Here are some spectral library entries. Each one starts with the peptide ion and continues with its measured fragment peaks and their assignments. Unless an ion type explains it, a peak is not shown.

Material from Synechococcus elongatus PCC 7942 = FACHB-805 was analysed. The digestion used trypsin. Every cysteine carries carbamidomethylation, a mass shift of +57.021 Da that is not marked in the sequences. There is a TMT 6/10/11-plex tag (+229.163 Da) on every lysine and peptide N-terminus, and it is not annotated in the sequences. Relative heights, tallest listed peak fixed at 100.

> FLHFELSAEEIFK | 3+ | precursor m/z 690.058
110.072 : 51 immonium H; 120.081 : 100 immonium F; 159.077 : 7 int(SA); 173.092 : 4 int(AE-CO); 201.087 : 5 int(AE)
201.124 : 7 int(LS); 230.171 : 58 tag ion; 249.124 : 6 int(FE-CO); 259.093 : 6 int(EE); 277.118 : 10 int(FE)
314.195 : 63 b3^2; 376.276 : 55 y1; 377.239 : 22 b1; 387.729 : 26 b4^2; 452.250 : 67 b5^2
462.328 : 8 a2; 490.323 : 61 b2; 508.793 : 12 b6^2; 523.345 : 65 y2; 543.303 : 24 b7-H2O^2
552.309 : 6 b7^2; 578.822 : 6 b8-H2O^2; 599.387 : 13 a3; 627.382 : 62 b3; 636.429 : 21 y3
747.459 : 5 y4-H2O; 765.471 : 15 y4; 774.451 : 10 b4; 876.505 : 5 y5-H2O; 894.514 : 11 y5
903.494 : 14 b5; 965.552 : 8 y6; 1052.582 : 10 y7
Confidence in the match: confident

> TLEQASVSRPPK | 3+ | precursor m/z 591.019
112.087 : 8 immonium R-NH3; 230.170 : 100 tag ion; 331.218 : 8 b1; 376.276 : 66 y1; 400.244 : 10 y9^3
444.302 : 8 b2; 473.330 : 28 y2; 491.796 : 7 y7-NH3^2; 570.381 : 52 y3; 573.344 : 18 b3
585.020 : 26 precursor-H2O^3; 599.859 : 10 y9^2; 601.340 : 20 b9^2; 664.381 : 9 y10^2; 701.403 : 14 b4
720.924 : 18 y11^2; 772.439 : 8 b5; 796.492 : 8 y5-NH3; 841.460 : 8 b6-H2O; 859.474 : 19 b6
Confidence in the match: confident

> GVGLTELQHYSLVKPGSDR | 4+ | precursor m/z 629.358
110.072 : 100 immonium H; 112.087 : 8 immonium R-NH3; 136.076 : 17 immonium Y; 158.093 : 6 y1-NH3; 175.119 : 50 y1
230.170 : 50 tag ion; 386.260 : 5 b2; 443.281 : 12 b3; 494.295 : 6 y7^2; 531.252 : 17 y5
556.366 : 15 b4; 594.351 : 22 y9^2; 639.404 : 7 b5-H2O; 657.414 : 15 b5; 675.882 : 33 y10^2
744.411 : 17 y11^2; 786.456 : 33 b6; 899.538 : 16 b7; 1027.599 : 19 b8; 1187.698 : 6 y9
Confidence in the match: confident

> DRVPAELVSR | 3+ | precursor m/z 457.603
112.087 : 6 immonium R-NH3; 158.092 : 7 y1-NH3; 175.119 : 23 y1; 230.170 : 100 tag ion; 245.124 : 9 y2-NH3
251.153 : 37 b2^2; 345.197 : 6 b1; 361.220 : 9 y3; 376.219 : 14 b5-NH3^2; 440.253 : 11 b6-H2O^2
449.254 : 20 b6^2; 474.304 : 17 y4; 484.272 : 18 b2-NH3; 505.796 : 16 b7^2; 513.806 : 8 y9^2
583.340 : 23 b3-NH3; 603.347 : 14 y5; 674.384 : 14 y6; 771.436 : 21 y7
Confidence in the match: confident